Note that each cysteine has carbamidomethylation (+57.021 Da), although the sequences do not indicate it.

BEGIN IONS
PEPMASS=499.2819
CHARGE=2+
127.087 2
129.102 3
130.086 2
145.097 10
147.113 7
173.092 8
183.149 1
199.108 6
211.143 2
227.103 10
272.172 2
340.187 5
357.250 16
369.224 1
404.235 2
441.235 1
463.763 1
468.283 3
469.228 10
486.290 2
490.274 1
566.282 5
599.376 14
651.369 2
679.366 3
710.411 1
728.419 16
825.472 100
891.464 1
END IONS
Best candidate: ATPEIEPIK (very high)
Mods: none
Mass error: +0.1 ppm
Explained intensity: 96%
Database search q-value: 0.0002
Neutral mass: 996.549 Da
Stretches of unproven order: P7-I8
Matched peaks: [(825.472, "y7"), (357.250, "y3"), (728.419, "y6"), (599.376, "y5"), (469.228, "internal-PEIE"), (145.097, "a2"), (227.103, "internal-PE"), (173.092, "b2"), (147.113, "y1"), (199.108, "internal-TP"), (566.282, "internal-PEIEP"), (340.187, "internal-PEI"), (129.102, "y1-18"), (679.366, "internal-PEIEPI"), (468.283, "y4-18"), (130.086, "y1-17"), (486.290, "y4"), (404.235, "y7-18(2+)"), (211.143, "internal-PI"), (710.411, "y6-18"), (463.763, "y8(2+)"), (441.235, "internal-TPEI"), (490.274, "precursor-18(2+)"), (183.149, "internal-PI-28")]

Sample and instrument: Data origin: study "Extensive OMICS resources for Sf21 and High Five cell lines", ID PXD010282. Species in the dataset: Spodoptera frugiperda and Trichoplusia ni. The sample: strain: High Five; material: cells; extract: tryptic peptides, high pH reversed-phase prefractionated; method: MaxQuant Andromeda peak list, HCD FTMS. Enzymatic digestion was performed using trypsin. Note that fragments of known charge are reported as if singly charged.